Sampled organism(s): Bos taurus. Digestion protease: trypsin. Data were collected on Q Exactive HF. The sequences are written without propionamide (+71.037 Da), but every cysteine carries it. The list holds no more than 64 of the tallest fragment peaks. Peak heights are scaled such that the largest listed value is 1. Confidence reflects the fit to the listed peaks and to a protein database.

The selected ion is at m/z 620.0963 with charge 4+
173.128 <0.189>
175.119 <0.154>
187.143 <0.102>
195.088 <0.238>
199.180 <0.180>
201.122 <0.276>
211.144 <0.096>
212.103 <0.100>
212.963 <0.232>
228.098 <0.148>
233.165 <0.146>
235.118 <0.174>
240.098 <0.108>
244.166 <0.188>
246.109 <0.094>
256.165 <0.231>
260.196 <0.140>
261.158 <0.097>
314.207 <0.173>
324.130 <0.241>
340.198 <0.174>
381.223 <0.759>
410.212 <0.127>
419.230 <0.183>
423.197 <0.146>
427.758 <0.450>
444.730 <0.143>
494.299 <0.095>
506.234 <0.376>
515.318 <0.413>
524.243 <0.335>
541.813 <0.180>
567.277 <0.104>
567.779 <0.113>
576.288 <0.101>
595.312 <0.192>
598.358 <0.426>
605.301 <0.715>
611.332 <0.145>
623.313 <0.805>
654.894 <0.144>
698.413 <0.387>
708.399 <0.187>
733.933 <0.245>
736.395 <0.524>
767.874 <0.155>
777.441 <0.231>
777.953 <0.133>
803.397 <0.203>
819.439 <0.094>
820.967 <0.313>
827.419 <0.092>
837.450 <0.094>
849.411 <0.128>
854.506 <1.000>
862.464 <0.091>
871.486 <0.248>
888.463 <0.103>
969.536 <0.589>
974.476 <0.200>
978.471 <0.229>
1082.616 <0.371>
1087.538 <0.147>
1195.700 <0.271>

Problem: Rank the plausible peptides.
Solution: GHEVTVLTSSASILIDPNKPSAIK (confident)

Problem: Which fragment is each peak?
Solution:
b2 195.088
y4-NH3^2 201.122
b4^2 212.103
int. SSA-H2O 228.098
int. SSA 246.109
y2 260.196
y3-NH3 314.207
b3 324.130
int. PNK 340.198
b8^2 419.230
b4 423.197
y8^2 427.758
b5-H2O 506.234
y5 515.318
b5 524.243
y10^2 541.813
b12-H2O^2 576.288
y11^2 598.358
b6-H2O 605.301
b6 623.313
y12^2 654.894
y13^2 698.413
a7 708.399
y14^2 733.933
b7 736.395
y15^2 777.441
b8-H2O 819.439
y16^2 820.967
b8 837.450
y8 854.506
y17^2 871.486
y9 969.536
y10 1082.616
y11 1195.700

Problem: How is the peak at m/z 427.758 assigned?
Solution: The signal at m/z 427.758 is annotated y8^2: the last 8 residues (PNKPSAIK), charge 2+.

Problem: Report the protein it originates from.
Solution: UDP-glucuronosyltransferase (LOC100138004, E1BBB3), residues 53 to 76.